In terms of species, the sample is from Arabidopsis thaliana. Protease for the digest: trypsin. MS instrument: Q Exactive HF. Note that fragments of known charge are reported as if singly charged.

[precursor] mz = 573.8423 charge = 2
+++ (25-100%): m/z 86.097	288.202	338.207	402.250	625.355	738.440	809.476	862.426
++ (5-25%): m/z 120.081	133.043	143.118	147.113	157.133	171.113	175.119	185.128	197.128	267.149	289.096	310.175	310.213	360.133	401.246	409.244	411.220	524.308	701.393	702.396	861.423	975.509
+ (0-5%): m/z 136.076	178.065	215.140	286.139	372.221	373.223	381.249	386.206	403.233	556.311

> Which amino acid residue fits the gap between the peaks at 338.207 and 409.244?
The separation is 71.037, consistent with alanine (A) at residue mass 71.037.

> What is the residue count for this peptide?
Number of residues: 10.

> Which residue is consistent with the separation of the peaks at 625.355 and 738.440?
Measured gap 113.085 versus residue mass 113.084: a match to leucine or isoleucine (L/I).

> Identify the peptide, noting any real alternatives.
  [Gln->pyro-Glu]-QILALTLTYK (0.99)

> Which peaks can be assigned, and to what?
86.097 is Imm-L/I, 136.076 is Imm-Y, 147.113 is y1, 157.133 is internal LA-CO, 185.128 is internal LA, 197.128 is a2, 215.140 is internal LT, 310.175 is y2, 310.213 is a3, 338.207 is b3, 381.249 is a4, 409.244 is b4, 411.220 is y3, 524.308 is y4, 625.355 is y5, 738.440 is y6, 809.476 is y7